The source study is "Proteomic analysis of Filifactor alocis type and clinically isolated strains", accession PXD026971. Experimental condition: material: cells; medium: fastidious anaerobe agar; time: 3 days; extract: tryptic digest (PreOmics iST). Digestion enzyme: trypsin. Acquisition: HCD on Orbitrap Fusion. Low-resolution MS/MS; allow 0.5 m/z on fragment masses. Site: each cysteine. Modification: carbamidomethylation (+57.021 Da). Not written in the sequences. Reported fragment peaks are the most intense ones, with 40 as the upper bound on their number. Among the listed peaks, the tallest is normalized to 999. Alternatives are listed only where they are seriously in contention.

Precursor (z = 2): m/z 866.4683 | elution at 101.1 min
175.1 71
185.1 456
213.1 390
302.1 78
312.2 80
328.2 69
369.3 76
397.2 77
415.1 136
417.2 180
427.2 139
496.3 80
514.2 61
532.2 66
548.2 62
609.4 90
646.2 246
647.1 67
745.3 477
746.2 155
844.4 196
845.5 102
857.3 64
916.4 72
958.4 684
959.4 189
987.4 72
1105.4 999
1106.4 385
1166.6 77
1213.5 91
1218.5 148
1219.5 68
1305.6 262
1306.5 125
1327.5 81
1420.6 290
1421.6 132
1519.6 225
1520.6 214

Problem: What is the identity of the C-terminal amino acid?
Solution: R = arginine.

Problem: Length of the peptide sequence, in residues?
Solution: It has 15 residues.

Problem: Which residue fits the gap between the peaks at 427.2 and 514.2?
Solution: Observed difference: 87.0. Matching residue: serine (S). Residue mass: 87.0.

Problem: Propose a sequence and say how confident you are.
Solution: VIVDSLFNVVNDIER
Confidence: 99%

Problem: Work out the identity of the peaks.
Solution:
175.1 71 y1
185.1 456 a2
213.1 390 b2
302.1 78 unassigned
312.2 80 b3
328.2 69 unassigned
369.3 76 unassigned
397.2 77 unassigned
415.1 136 unassigned
417.2 180 y3
427.2 139 b4
496.3 80 b5-H2O
514.2 61 b5
532.2 66 y4
548.2 62 unassigned
609.4 90 unassigned
646.2 246 y5
647.1 67 y5 isotope
745.3 477 y6
746.2 155 y6 isotope
844.4 196 y7
845.5 102 y7 isotope
857.3 64 parent-H2O++
916.4 72 unassigned
958.4 684 y8
959.4 189 y8 isotope
987.4 72 b9
1105.4 999 y9
1106.4 385 y9 isotope
1166.6 77 unassigned
1213.5 91 unassigned
1218.5 148 y10
1219.5 68 y10 isotope
1305.6 262 y11
1306.5 125 y11 isotope
1327.5 81 unassigned
1420.6 290 y12
1421.6 132 y12 isotope
1519.6 225 y13
1520.6 214 y13 isotope

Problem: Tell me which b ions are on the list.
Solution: b2, b3, b4, b5 and b9.

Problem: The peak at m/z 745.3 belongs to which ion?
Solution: The peak at m/z 745.3 comes from y6, that is, the last 6 residues (VNDIER), charge 1+.